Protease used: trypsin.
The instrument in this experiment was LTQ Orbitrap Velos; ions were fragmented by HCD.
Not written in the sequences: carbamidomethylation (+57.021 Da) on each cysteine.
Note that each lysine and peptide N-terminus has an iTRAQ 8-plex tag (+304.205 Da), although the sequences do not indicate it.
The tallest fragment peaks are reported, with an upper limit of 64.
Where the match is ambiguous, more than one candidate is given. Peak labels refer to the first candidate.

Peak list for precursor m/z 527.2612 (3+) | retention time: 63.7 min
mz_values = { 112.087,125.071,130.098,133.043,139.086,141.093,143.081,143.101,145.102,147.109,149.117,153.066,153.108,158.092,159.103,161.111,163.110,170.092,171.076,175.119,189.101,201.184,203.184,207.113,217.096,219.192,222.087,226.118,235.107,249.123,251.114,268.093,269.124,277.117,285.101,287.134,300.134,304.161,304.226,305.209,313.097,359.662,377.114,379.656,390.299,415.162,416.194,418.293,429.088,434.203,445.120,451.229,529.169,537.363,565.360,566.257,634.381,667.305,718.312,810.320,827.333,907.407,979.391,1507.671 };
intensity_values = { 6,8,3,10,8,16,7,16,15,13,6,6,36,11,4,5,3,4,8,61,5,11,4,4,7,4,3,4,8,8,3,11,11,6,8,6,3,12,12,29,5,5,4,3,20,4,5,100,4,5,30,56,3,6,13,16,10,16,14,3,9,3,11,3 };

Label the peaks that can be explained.
175.12 is y1+, 304.16 is y2+, 451.23 is y3+, 226.12 is y3++, 566.26 is y4+, 667.31 is y5+, 827.33 is y6+, 418.29 is b1+, 565.36 is b2+, 158.09 is y1-NH3+, 287.13 is y2-NH3+, 434.20 is y3-NH3+, 634.38 is b3-H2O+, 390.30 is a1+, 537.36 is a2+, 207.11 is int(FS-CO), 217.10 is int(FS-H2O), 235.11 is int(FS), 249.12 is int(FE-CO), 277.12 is int(FE), 377.11 is int(CTD), 112.09 is immonium R-NH3, 133.04 is immonium C(cam), 305.21 is cleaved tag

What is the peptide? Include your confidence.
- IFSTCTDFER (0.99)

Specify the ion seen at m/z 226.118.
m/z 226.118 = y3++; the last 3 residues (FER), charge 2+.

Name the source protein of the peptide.
Auxilin (Dnajc6, A0A8I6AMT9, Rattus norvegicus), residues 319 to 328.

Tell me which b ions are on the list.
b1 and b2.

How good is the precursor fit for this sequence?
m/z (calc) = 527.2624; error = -2.4 ppm.